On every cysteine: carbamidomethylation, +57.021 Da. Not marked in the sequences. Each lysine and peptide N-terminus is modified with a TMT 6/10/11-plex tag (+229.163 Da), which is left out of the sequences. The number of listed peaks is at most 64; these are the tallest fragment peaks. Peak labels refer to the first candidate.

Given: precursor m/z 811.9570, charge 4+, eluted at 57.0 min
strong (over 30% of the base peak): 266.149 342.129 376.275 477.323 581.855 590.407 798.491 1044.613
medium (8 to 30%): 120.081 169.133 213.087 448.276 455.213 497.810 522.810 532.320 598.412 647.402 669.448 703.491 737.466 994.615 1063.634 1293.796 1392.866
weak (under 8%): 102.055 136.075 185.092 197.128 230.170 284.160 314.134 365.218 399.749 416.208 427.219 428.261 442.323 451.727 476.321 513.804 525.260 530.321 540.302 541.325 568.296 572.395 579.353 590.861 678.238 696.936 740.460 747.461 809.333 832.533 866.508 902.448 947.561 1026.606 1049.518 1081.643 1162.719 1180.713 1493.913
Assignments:
102.055,immonium E
169.133,int PV-CO
185.092,int PD-CO
197.128,int PV
213.087,int PD
230.170,tag ion
266.149,int PVS-H2O
284.160,int PVS
342.129,int PDE
376.275,y1
427.219,int SELP
442.323,b2
455.213,int ELPD
477.323,y2
513.804,y7-H2O^2
522.810,y7^2
568.296,int PDELL
572.395,y3-H2O
579.353,y8^2
590.407,y3
598.412,b4
669.448,b5
703.491,y4
798.491,b6
832.533,y5
947.561,y6
994.615,b8
1026.606,y7-H2O
1044.613,y7
1063.634,b9-H2O
1081.643,b9
1180.713,b10
1293.796,b11
1392.866,b12
1493.913,b13
Match: VIGVAEPVSVLVTSM(+15.99)GSSELPDELLTK
P(correct): 99%
Molecular formula: C138[13C]8H248N30[15N]2O47S
Calculated monoisotopic mass: 3243.7929 Da
Precursor mass error: +1.8 ppm
Backbone bonds with an ion: 18 of 26
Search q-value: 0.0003
Taxon: Oceanidesulfovibrio marinus
Neutral mass: 3243.799 Da
Cleavage: one end was not made by the enzyme

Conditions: Sample origin: Oceanidesulfovibrio marinus. Experimental condition: run type: fraction series; strain: CS1; material: cells. The digestion used trypsin. Peptides were fragmented with HCD and the spectra were recorded on Q Exactive Plus.